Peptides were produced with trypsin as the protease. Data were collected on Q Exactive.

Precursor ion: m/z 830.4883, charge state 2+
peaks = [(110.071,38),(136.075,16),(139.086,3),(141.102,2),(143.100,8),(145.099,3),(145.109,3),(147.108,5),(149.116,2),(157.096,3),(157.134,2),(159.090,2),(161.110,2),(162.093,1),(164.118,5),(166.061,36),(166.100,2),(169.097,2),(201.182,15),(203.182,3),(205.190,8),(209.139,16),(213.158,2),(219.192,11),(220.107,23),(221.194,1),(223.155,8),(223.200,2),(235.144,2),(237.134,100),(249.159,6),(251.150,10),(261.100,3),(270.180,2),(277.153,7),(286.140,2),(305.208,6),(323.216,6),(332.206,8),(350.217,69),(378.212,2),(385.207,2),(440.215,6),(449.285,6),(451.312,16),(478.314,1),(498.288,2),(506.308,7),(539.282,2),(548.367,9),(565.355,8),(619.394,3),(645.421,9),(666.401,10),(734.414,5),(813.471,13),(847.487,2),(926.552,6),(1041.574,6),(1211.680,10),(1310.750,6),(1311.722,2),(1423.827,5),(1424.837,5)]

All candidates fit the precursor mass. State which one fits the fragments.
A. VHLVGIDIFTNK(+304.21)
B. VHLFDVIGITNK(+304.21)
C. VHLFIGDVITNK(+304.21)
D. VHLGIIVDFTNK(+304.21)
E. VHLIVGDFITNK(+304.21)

A
b and y ions matched: 16 for A, 7 for B, 7 for C, 9 for D and 11 for E.

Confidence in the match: 0.99
Fragment matches: [(110.071, "imm. H"), (157.096, "VG internal"), (209.139, "a2"), (213.158, "LV internal"), (223.155, "HL-CO internal"), (237.134, "b2"), (251.150, "HL internal"), (270.180, "LVG internal"), (305.208, "whole tag"), (332.206, "b3-H2O"), (350.217, "b3"), (385.207, "VGID internal"), (449.285, "b4"), (451.312, "y1"), (506.308, "b5"), (565.355, "y2"), (619.394, "b6"), (666.401, "y3"), (734.414, "b7"), (813.471, "y4"), (847.487, "b8"), (926.552, "y5"), (1041.574, "y6"), (1211.680, "y8"), (1310.750, "y9"), (1423.827, "y10"), (1424.837, "y10 M+1")]